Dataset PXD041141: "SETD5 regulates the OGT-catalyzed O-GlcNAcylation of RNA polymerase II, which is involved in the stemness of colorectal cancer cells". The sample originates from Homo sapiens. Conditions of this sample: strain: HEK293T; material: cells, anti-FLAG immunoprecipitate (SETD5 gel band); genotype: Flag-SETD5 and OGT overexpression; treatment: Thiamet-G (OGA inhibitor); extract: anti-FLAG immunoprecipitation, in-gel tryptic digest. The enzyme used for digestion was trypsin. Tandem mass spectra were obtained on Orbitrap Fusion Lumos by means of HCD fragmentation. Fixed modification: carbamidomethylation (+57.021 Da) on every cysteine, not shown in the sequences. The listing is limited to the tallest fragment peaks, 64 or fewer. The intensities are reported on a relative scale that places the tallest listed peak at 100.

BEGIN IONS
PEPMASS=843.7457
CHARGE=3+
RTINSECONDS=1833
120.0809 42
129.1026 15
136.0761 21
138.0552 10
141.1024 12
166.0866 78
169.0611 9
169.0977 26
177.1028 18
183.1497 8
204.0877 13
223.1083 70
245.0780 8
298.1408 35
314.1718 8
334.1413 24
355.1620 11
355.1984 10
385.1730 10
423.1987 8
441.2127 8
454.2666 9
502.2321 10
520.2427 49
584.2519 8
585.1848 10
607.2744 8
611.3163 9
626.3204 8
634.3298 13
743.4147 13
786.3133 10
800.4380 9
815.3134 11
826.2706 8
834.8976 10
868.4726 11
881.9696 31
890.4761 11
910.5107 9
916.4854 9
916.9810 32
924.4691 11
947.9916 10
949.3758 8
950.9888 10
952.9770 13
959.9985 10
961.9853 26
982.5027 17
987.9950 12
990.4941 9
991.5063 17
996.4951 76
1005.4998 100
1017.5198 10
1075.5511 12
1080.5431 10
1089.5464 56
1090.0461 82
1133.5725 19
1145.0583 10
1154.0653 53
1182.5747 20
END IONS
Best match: GSPLVGDRKPLHLDGGYCSPAEGF (prob. 0.99)
Modifications: only the fixed ones | Chemical formula: C111H169N31O35S | Theoretical neutral mass: 2528.2118 Da | Cleavages seen: 12 of 23 | Protein match: Histone-lysine N-methyltransferase SETD5 (SETD5, Q9C0A6) | Taxon: Homo sapiens | Order taken from the database: G1-L4, G6-D7, R8-K9, P10-D14, P20-A21
Explained peaks: {"imm. F": 120.0809, "imm. Y": 136.0761, "internal PA-CO": 141.1024, "y1": 166.0866, "internal PA": 169.0977, "y2": 223.1083, "internal PAE": 298.1408, "y3-H2O": 334.1413, "internal PAEG": 355.1620, "b4": 355.1984, "internal SPAE": 385.1730, "internal HLDG": 423.1987, "b5": 454.2666, "y5-H2O": 502.2321, "y5": 520.2427, "y6": 607.2744, "b7": 626.3204, "b14++": 743.4147, "b16++": 800.4380, "b17++": 881.9696, "b9": 910.5107, "b18-H2O++": 952.9770, "b18++": 961.9853, "b19-H2O++": 996.4951, "b19++": 1005.4998, "b21-H2O++": 1080.5431, "b21++": 1089.5464, "b21++ iso1": 1090.0461, "b22-H2O++": 1145.0583, "b22++": 1154.0653, "b23++": 1182.5747}